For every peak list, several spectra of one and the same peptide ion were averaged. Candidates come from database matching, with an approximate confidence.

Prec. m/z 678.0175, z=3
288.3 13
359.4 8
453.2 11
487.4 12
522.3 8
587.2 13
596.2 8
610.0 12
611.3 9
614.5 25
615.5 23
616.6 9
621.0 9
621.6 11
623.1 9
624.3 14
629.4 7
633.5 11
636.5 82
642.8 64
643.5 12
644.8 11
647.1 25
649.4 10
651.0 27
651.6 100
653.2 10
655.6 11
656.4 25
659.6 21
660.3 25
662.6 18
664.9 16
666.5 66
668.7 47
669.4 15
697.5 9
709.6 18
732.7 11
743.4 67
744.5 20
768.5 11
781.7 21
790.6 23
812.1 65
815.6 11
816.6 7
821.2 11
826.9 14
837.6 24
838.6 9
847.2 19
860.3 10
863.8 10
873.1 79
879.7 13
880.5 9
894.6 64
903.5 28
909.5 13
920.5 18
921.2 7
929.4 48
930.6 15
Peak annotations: y2+ 288.3; y3+ 359.4; y4+ 487.4; y7+ 743.4; y13++ 668.7; y15++ 790.6; y16++ 847.2; y17++ 903.5; b4+ 453.2; b6+ 697.5; b7+ 768.5; b11++ 610.0; b14++ 709.6; b16++ 837.6; b17++ 873.1; b18++ 929.4; b12-H2O++ 636.5; y6-NH3+ or a6+ 669.4; y7+ isotope 744.5
ID: IIILDEADSM(ox)TAGAQQALR
Reliability: confident, 99%
PTMs: oxidation on M10 | Chemical formula: C85H146N24O31S | Theoretical neutral mass: 2031.0307 Da | Explained intensity: 38% | Cleavages seen: 12 of 18 | Species: Schizosaccharomyces pombe | Order not fixed by the main ion series: D5-E6, D8-T11, G13-A14

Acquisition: The sample was sourced from Schizosaccharomyces pombe. Fragmented using CID. MS2 resolution: low (0.5 m/z tolerance).